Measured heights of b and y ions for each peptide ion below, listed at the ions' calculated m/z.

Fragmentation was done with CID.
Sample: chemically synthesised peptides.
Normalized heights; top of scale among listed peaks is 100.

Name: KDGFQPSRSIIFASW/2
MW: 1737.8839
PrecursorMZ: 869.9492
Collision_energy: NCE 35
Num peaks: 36
292.1292 15 y2
301.1506 1 b3
363.1663 2 y3
448.2191 6 b4
502.2514 3 b9++
510.2347 11 y4
558.7935 15 b10++
576.2776 15 b5
582.3140 1 y10++
615.3355 38 b11++
623.3188 11 y5
646.3433 4 y11++
673.3304 5 b6
688.8697 50 b12++
719.8775 3 y12++
724.3882 90 b13++
736.4028 4 y6
748.3882 2 y13++
760.3624 7 b7
767.9042 88 b14++
805.9017 4 y14++
823.4349 2 y7
916.4636 9 b8
979.5359 6 y8
1003.4955 6 b9
1066.5680 5 y9
1116.5796 36 b10
1163.6207 100 y10
1229.6637 83 b11
1291.6793 13 y11
1376.7321 14 b12
1438.7478 4 y12
1447.7692 17 b13
1495.7692 27 y13
1534.8013 2 b14
1610.7961 14 y14

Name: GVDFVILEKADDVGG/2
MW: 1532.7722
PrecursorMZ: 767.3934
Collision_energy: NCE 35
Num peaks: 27
232.1292 1 y3
272.1241 1 b3
347.1561 3 y4
419.1925 4 b4
462.1831 3 y5
501.2870 1 b9++
518.2609 14 b5
533.2202 5 y6
536.8055 2 b10++
594.3190 2 b11++
631.3450 20 b6
651.8325 57 b12++
661.3151 24 y7
689.3484 2 y13++
701.3666 100 b13++
729.8774 37 b14++
744.4291 24 b7
790.3577 27 y8
873.4716 21 b8
903.4418 23 y9
1001.5666 8 b9
1016.5259 25 y10
1072.6038 14 b10
1115.5942 4 y11
1187.6306 15 b11
1302.6576 34 b12
1401.7261 2 b13

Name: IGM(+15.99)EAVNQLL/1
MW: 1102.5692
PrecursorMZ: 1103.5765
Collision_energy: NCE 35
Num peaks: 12
447.1908 1 b4
487.2875 2 y4
518.2279 4 b5
586.3559 4 y5
617.2963 18 b6
657.3930 4 y6
731.3392 13 b7
786.4356 4 y7
859.3978 34 b8
933.4710 5 y8
972.4819 100 b9
990.4924 2 y9

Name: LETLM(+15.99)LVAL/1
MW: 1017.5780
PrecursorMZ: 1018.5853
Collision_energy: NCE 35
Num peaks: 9
344.1816 4 b3
457.2657 9 b4
562.3269 3 y5
604.3011 7 b5
675.4109 2 y6
717.3851 16 b6
776.4586 2 y7
816.4536 100 b7
887.4907 83 b8

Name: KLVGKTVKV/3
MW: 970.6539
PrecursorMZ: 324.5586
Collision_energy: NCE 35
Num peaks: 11
118.0863 8 y1
223.6523 23 y4++
246.1812 100 y2
263.6892 8 b5++
316.2105 8 y6++
345.2496 8 y3
365.7447 15 y7++
422.2867 54 y8++
427.7947 46 b8++
446.2973 15 y4
526.3712 15 b5

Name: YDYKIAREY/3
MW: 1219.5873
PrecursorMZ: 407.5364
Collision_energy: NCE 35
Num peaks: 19
182.0812 33 y1
234.1161 5 y3++
269.6346 4 y4++
279.0975 26 b2
285.6316 3 b4++
311.1237 2 y2
326.1767 12 y5++
342.1736 4 b5++
377.6921 5 b6++
390.2242 38 y6++
442.1609 3 b3
455.7427 3 b7++
467.2249 9 y3
471.7558 100 y7++
520.2640 15 b8++
529.2693 91 y8++
538.2620 24 y4
570.2559 5 b4
651.3461 14 y5